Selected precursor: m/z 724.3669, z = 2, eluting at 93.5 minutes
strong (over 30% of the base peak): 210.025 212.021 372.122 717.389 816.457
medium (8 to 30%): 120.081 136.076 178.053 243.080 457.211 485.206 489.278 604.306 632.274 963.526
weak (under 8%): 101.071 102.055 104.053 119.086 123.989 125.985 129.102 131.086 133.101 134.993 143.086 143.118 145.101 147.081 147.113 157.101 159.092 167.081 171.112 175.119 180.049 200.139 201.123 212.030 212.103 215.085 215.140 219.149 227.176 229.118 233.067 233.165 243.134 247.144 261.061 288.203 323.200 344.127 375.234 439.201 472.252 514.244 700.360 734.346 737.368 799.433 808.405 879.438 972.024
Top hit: (-17.03)-QMELFVLDNSLR
Confidence: high, 99%
Other contenders: -
Formula: C64H102N16O20S; Precursor error: +1.1 ppm; Precursor neutral mass: 1446.719 Da; Order not shown by the fragments: Q1-M2
Assignments: {"y1": 175.12, "y2": 288.20, "y3": 375.23, "y4": 489.28, "y5": 604.31, "y6": 717.39, "y7": 816.46, "y8": 963.53, "b2": 243.08, "b3": 372.12, "b4": 485.21, "b5": 632.27, "y4-17": 472.25, "y6-17": 700.36, "y7-17": 799.43, "a2": 215.09, "a3": 344.13, "a4": 457.21, "internal SL": 201.12, "internal EL-28": 215.14, "internal FV-28": 219.15, "internal LD": 229.12, "internal EL": 243.13, "internal FV": 247.14, "Imm-Q": 101.07, "Imm-E": 102.06, "Imm-M": 104.05, "Imm-F": 120.08}

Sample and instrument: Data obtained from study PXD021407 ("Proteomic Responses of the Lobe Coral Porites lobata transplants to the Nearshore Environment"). The sample was obtained from Porites lobata. The sample: material: coral fragment; extract: host S9 post-mitochondrial protein fraction, tryptic digest. The peptides result from digestion with trypsin. Run on Q Exactive, fragmented with HCD.